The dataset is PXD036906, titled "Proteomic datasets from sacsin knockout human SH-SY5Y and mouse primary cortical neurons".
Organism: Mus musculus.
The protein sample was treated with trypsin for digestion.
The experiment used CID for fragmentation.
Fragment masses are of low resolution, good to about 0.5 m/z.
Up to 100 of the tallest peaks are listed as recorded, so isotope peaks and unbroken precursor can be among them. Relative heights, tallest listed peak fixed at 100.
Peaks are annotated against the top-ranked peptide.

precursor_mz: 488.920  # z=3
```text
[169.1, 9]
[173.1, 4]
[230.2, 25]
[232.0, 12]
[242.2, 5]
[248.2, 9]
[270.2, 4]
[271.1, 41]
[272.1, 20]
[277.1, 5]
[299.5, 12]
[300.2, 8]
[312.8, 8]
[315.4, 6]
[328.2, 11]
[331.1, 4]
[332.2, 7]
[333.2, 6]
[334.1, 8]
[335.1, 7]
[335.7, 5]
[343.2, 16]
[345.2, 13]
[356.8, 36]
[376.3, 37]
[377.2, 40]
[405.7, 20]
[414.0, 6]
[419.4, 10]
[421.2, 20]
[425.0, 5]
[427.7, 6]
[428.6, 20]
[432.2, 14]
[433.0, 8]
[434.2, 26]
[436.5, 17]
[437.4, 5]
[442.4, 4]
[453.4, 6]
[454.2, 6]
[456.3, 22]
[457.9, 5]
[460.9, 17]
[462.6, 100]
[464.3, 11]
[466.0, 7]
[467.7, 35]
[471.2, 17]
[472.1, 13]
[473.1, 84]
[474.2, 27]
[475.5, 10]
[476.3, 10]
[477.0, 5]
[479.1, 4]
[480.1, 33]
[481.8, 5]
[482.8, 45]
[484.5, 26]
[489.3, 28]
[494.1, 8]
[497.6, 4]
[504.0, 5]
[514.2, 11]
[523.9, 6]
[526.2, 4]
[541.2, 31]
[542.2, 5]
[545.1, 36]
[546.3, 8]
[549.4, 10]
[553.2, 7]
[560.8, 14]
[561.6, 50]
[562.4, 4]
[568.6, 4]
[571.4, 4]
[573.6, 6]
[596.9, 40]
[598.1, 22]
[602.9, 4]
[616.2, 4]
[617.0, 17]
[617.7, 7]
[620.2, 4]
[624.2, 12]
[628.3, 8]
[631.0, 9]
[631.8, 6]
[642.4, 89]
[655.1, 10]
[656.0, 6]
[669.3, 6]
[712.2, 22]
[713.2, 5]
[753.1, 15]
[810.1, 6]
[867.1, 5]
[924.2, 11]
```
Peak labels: 232.0 y_2 +GR, 345.2 y_3 +L, 541.2 y_5 +PV, 271.1 y_5(2+), 299.5 y_6(2+) +G, 655.1 y_7 +G, 328.2 y_7(2+), 712.2 y_8 +G, 356.8 y_8(2+), 421.2 y_9(2+) +E, 553.2 b_2 +(tmt)-YC(cam), 624.2 b_3 +A, 753.1 b_4 +E, 810.1 b_5 +G, 867.1 b_6 +G, 434.2 b_6(2+), 924.2 b_7 +G, 462.6 b_7(2+), 560.8 b_9(2+) +PV, 617.0 b_10(2+) +L, 482.8 parent-H2O(3+), 542.2 y_5 isotope, 713.2 y_8 isotope
Shortlist:
* (tmt)-YC(cam)AEGGGPVLGR (99%)
Modifications: a TMT 6/10/11-plex tag on the N-terminus and carbamidomethylation on C2; Share of listed intensity explained: 31%; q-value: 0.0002; Protein: Voltage-dependent L-type calcium channel subunit beta-1 (Cacnb1, Q8R3Z5); Organism: Mus musculus; Residues the ladder does not order: Y1-C2, P8-V9, G11-R12